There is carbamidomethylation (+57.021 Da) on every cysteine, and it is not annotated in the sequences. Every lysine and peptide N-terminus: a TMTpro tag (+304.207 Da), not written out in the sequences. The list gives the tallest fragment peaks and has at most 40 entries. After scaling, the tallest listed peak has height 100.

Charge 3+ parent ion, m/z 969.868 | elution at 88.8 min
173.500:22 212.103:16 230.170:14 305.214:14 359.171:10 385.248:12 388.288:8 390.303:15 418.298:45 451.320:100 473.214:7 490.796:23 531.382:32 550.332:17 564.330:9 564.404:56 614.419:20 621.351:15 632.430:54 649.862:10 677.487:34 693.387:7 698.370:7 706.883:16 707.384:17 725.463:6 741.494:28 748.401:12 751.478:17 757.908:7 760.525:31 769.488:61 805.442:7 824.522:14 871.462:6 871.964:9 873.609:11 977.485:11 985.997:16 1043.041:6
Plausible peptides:
* IITHPNFNGNTLDNDIM(ox)LIK | 99%
Matched intensity: 89%
Protein: Trypsin (P00761)
Species: Sus scrofa
Order taken from the database: P5-N6, T11-D13, N14-D15
Peaks accounted for: 451.320 y1, 769.488 b4, 564.404 y2, 632.430 b3, 418.298 b1, 677.487 y3, 531.382 b2, 760.525 y4-CH4SO, 741.494 a4, 490.796 b6 2+, 614.419 b3-H2O, 751.478 b4-H2O, 707.384 b10 2+ isotope, 706.883 b10 2+, 212.103 internal PN, 985.997 b15 2+, 621.351 b8 2+, 390.303 a1, 305.214 intact tag, 824.522 y4, 748.401 b11-H2O 2+, 385.248 b4 2+, 873.609 y5-CH4SO, 977.485 b15-NH3 2+, 359.171 internal PNF, 649.862 b9 2+, 871.964 b13 2+ isotope, 564.330 b7 2+, 805.442 y11 2+, 473.214 internal PNFN, 698.370 b10-NH3 2+, 871.462 b13 2+

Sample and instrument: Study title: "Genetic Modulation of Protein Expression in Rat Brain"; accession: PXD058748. Sample origin: Rattus norvegicus. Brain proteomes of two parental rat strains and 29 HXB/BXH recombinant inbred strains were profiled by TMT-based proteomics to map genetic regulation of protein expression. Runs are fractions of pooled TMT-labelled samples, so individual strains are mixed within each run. Sample details: material: whole brain. Cleaved with trypsin. Run on Orbitrap Fusion, fragmented with HCD.